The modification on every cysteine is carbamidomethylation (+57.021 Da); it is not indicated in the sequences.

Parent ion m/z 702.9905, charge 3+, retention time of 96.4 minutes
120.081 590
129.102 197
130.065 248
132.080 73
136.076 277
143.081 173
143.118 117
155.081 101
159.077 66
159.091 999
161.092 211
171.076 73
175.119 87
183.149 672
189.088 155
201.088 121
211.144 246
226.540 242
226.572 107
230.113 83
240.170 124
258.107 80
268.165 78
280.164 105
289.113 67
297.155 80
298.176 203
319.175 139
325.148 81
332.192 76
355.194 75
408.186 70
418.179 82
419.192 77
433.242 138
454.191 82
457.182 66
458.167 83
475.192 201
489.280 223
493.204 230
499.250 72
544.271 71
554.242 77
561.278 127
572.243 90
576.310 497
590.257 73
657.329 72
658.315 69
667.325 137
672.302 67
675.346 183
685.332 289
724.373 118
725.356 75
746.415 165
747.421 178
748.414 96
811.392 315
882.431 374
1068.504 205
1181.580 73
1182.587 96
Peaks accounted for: 120.081 (imm(F)) | 129.102 (y1-H2O) | 136.076 (imm(Y)) | 159.091 (imm(W)) | 201.088 (b2) | 325.148 (b4-H2O) | 332.192 (y3) | 419.192 (internal AAEF) | 433.242 (y4) | 454.191 (b5-H2O) | 544.271 (y5-NH3) | 672.302 (b7-H2O) | 724.373 (y6) | 811.392 (y7) | 882.431 (y8) | 1068.504 (y9)
Match: EAAAEFAYWWASYQTGQK
Confidence in the match: fairly high
PTMs: none | Chemical formula: C99H131N23O29 | Monoisotopic mass: 2105.9483 Da | Backbone bonds with an ion: 7 of 17 | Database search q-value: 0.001 | Protein: Carbohydrate ABC transporter substrate-binding protein, CUT1 family (Ferpe_1239, H9UCT4) | Position in protein: 323-340 | Neutral mass: 2105.950 Da | Order taken from the database: E1-A2, A3-W9, Y13-Q14, G16-K18

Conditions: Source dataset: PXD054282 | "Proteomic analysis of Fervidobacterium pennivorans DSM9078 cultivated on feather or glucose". Organism of origin: Fervidobacterium pennivorans DSM 9078. Recorded for this sample: strain: DSM 9078; genome: CP003260. Peptides were generated by digestion with trypsin. Instrument | Orbitrap Exploris 480.